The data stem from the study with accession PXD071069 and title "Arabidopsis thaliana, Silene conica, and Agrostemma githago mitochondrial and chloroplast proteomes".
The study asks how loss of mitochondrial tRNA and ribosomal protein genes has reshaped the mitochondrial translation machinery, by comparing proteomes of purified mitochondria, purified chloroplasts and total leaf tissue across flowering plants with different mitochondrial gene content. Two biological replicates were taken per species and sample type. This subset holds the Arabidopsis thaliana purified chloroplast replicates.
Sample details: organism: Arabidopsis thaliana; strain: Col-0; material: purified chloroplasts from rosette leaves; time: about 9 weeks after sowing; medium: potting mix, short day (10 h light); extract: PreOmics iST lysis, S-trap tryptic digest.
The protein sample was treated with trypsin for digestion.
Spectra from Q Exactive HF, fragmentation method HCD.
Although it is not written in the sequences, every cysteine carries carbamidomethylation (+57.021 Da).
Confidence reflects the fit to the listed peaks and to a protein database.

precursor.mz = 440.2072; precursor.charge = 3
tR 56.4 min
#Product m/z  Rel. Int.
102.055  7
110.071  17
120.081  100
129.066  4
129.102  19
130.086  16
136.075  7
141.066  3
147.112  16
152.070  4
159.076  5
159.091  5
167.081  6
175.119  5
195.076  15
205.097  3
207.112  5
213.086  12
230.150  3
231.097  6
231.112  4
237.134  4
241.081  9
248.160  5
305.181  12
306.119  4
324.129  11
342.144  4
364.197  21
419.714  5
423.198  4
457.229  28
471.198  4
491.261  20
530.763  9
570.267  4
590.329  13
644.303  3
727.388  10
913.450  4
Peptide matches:
* EEFGEHVWGTK (99%)
PTMs: none
Formula: C60H83N15O19
Monoisotopic mass: 1317.5990 Da
Error: +0.6 ppm
Bond coverage: 8 of 10
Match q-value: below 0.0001
Order taken from the database: G4-E5
Peak identities: a1 (102.06), imm(H) (110.07), imm(F) (120.08), y1-H2O (129.10), y1-NH3 (130.09), int(GT-H2O) (141.07), y1 (147.11), int(GT) (159.08), imm(W) (159.09), int(FG) (205.10), y2-H2O (230.15), a2 (231.10), int(HV) (237.13), b2-H2O (241.08), y2 (248.16), y3 (305.18), int(GEH-H2O) (306.12), int(GEH) (324.13), y6++ (364.20), y7-H2O++ (419.71), int(GEHV) (423.20), y8++ (457.23), int(FGEH) (471.20), y4 (491.26), y9++ (530.76), y5 (590.33), y6 (727.39), y8 (913.45)